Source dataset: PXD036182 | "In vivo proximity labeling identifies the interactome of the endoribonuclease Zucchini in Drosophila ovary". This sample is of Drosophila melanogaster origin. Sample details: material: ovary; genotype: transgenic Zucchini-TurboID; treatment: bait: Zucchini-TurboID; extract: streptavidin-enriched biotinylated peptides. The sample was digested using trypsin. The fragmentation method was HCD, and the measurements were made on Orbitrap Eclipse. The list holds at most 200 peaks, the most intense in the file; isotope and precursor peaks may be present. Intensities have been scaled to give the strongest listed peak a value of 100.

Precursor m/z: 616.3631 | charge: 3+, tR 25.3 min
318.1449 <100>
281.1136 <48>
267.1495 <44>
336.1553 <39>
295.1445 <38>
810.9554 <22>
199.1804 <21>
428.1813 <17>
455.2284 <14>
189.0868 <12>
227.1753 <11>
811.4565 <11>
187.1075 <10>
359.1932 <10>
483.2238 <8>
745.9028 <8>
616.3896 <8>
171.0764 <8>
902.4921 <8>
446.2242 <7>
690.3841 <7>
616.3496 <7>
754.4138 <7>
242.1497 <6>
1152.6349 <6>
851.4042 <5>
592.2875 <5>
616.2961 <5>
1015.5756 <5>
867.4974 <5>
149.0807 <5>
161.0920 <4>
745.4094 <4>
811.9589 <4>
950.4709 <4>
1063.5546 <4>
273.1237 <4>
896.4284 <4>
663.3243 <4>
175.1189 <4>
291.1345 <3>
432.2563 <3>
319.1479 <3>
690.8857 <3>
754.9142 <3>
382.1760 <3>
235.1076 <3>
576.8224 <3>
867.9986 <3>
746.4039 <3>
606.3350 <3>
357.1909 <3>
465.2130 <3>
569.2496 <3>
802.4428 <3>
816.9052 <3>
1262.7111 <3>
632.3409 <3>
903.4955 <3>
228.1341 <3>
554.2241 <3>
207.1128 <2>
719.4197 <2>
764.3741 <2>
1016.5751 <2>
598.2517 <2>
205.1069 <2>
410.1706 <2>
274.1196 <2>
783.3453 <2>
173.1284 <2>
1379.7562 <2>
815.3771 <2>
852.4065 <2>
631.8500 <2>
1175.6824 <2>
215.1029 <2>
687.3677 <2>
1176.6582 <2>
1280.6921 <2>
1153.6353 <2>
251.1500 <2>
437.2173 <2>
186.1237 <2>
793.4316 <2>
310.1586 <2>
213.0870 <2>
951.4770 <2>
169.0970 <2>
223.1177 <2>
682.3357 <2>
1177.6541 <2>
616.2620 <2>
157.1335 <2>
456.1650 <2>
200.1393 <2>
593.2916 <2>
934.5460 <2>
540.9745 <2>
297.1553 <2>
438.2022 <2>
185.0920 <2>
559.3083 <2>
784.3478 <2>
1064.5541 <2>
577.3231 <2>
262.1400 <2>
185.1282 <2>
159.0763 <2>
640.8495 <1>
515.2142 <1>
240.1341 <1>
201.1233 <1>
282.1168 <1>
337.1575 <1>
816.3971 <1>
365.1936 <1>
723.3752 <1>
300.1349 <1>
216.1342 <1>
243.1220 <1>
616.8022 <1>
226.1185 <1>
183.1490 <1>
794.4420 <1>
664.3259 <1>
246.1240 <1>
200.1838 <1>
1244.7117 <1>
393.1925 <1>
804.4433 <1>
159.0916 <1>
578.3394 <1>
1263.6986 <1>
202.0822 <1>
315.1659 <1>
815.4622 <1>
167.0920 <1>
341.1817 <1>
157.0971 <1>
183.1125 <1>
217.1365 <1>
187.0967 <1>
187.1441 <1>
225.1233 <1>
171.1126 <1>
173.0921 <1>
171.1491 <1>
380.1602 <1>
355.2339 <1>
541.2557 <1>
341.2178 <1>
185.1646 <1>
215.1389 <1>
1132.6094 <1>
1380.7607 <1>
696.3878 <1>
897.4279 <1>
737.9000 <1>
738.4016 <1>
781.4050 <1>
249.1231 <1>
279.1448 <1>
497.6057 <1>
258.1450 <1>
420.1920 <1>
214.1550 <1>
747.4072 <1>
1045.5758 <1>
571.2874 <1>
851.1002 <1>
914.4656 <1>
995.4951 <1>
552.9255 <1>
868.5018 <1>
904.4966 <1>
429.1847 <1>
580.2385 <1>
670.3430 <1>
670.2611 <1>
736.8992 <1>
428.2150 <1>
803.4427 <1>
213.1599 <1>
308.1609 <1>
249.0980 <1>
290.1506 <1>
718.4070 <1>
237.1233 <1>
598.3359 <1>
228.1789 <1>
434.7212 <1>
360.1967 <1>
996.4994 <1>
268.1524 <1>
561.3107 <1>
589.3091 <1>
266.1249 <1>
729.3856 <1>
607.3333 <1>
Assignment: LLLQVQHISKQISPDK
Chance of being right: 99%
Theoretical neutral mass: 1846.0676 Da | Share of listed intensity explained: 24% | Species: Drosophila melanogaster | Measured neutral mass: 1846.067 Da | Order not fixed by the main ion series: D15-K16
Ion assignments:
199.1804: a2
200.1838: a2 13C
215.1029: y4-NH3++
227.1753: b2
228.1789: b2 13C
262.1400: y2
341.1817: y3-H2O
341.2178: LQV internal
355.2339: LLQ internal
359.1932: y3
360.1967: y3 13C
365.1936: VQH internal
428.2150: y4-H2O
446.2242: y4
540.9745: y14+++
559.3083: y5
576.8224: y10++
577.3231: y10++ 13C
631.8500: y11-H2O++
632.3409: y11-NH3++
640.8495: y11++
670.3430: y6-NH3
687.3677: y6
690.3841: y12++
690.8857: y12++ 13C
745.4094: y13-H2O++
745.9028: y13-NH3++
746.4039: y13-NH3++ 13C
754.4138: y13++
754.9142: y13++ 13C
802.4428: y14-NH3++
810.9554: y14++
811.4565: y14++ 13C
811.9589: y14++ 13C2
815.4622: y7
867.4974: y15++
867.9986: y15++ 13C
868.5018: y15++ 13C2
902.4921: y8
903.4955: y8 13C
904.4966: y8 13C2
1015.5756: y9
1016.5751: y9 13C
1152.6349: y10
1153.6353: y10 13C
1280.6921: y11
1379.7562: y12
1380.7607: y12 13C
Another precursor seems to contribute: DVGC[Carbamidomethyl]THLIVSTAC[Carbamidomethyl]GSLR (3+, m/z 615.97): y1 175.1189, y4 432.2563, y5 592.2875, y6 663.3243, b6 670.2611, y7 764.3741, b7 783.3453, y8 851.4042, b8 896.4284, y9 950.4709, b9 995.4951, y10 1063.5546